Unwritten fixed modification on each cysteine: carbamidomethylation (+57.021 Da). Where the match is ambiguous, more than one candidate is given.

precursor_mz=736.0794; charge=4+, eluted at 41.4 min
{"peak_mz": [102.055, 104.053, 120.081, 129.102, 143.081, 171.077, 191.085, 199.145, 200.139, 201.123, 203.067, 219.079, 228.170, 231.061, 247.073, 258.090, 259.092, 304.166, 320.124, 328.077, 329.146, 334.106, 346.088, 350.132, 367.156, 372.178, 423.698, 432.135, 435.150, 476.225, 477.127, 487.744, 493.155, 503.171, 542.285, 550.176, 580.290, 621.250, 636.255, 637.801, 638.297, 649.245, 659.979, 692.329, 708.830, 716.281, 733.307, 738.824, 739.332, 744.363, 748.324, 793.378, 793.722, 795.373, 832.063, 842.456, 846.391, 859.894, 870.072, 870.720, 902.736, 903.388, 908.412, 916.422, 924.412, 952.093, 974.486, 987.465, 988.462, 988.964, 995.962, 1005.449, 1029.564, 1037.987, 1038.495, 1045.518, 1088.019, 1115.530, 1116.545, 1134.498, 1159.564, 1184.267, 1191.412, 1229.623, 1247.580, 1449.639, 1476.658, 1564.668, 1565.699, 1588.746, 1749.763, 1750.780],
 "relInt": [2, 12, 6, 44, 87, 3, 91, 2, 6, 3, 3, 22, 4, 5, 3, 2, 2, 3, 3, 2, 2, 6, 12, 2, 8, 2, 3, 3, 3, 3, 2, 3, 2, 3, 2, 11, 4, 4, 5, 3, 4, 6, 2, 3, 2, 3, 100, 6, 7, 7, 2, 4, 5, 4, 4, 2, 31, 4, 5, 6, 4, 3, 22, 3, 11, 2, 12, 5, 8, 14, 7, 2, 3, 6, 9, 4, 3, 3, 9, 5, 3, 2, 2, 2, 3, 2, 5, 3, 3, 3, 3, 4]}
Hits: {"SMDDDFGVVKEEISDDNAKLPCFN(-nh3)GR": "more likely than not, 70%", "other": "less likely, 30%"}
Fragment assignments: y4 476.23, y5 636.26, y6 733.31, y6^2 367.16, y7 846.39, y7^2 423.70, y8 974.49, y8^2 487.74, y9 1045.52, y10 1159.56, y10^2 580.29, y11^2 637.80, y13 1476.66, y13^2 738.82, y14^2 795.37, y15^2 859.89, y16^2 924.41, y17^2 988.46, y18^2 1037.99, y18^3 692.33, y20^3 744.36, y21^3 793.38, y23^3 870.07, y24^3 908.41, y25^3 952.09, b2 219.08, b3 334.11, y6-17 716.28, a2 191.09, internal VV 199.15, internal AK 200.14, internal IS 201.12, internal SD 203.07, internal VK 228.17, internal DD 231.06, internal MD 247.07, internal PC 258.09, internal EE 259.09, internal FGV 304.17, internal DFG 320.12, internal DDD 346.09, internal EEI 372.18, internal SDDN 432.14, internal DDFG 435.15, internal MDDD 477.13, internal DDDF 493.16, immonium E 102.06, immonium M 104.05, immonium F 120.08, y13^2 iso1 739.33, y17^2 iso1 988.96, y18^2 iso1 1038.50

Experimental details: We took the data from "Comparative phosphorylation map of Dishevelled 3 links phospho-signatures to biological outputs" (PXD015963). Taxon: Homo sapiens. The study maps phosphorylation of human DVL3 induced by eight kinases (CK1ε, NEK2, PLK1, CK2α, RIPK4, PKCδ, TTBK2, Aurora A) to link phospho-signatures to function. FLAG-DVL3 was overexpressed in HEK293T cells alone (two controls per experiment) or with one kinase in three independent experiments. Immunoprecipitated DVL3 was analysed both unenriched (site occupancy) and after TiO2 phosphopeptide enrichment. Recorded for this sample: strain: HEK293T; material: cells, anti-FLAG immunoprecipitate (DVL3 gel band); genotype: FLAG-DVL3 overexpression; treatment: NEK2 co-expression; extract: unenriched digest. Protease: trypsin. For these measurements the instrument was LTQ Orbitrap Elite and fragmentation was done by HCD.